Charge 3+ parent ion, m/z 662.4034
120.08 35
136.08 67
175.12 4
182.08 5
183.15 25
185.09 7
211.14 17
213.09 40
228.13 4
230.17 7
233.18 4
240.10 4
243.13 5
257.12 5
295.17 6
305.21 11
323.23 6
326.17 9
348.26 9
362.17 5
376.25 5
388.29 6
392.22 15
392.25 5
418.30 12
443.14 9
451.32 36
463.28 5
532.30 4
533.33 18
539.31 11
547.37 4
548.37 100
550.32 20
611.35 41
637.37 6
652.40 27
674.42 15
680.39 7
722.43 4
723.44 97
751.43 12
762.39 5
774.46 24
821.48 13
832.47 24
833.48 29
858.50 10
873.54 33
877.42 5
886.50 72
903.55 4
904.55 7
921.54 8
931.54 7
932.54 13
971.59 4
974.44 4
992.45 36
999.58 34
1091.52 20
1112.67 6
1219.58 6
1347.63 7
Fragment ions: 548.37 [y2], 723.44 [b4], 886.50 [b5], 136.08 [Y immonium], 213.09 [PD internal], 451.32 [y1], 120.08 [F immonium], 999.58 [b6], 873.54 [y5], 652.40 [b3], 183.15 [IP-CO internal], 211.14 [IP internal], 305.21 [tag ion], 539.31 [b2], 858.50 [a5], 326.17 [IPD internal], 185.09 [PD-CO internal], 1112.67 [b7], 392.25 [b1], 971.59 [a6]
Call: [TMTpro]-SFIAYLIPDIPK[TMTpro]
Estimated confidence: 0.99
Also possible: none
Modifications: a TMTpro tag on the N-terminus and a TMTpro tag on K12
Molecular formula: C84[13C]14H155N15[15N]4O23
Calculated mass: 1984.1894 Da
Mass error: -0.5 ppm
Bonds covered: 9 of 11
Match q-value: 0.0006
Taxon: Rattus norvegicus

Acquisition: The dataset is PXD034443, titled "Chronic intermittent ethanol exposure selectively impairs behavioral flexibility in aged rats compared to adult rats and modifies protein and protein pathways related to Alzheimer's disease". The sample is from Rattus norvegicus. Conditions of this sample: material: hippocampus; time: aged (70 weeks old at start); tmt mix: ethanol gavage and water gavage rats; fraction: 24. The proteins were cleaved with trypsin. These spectra were measured on Q Exactive HF.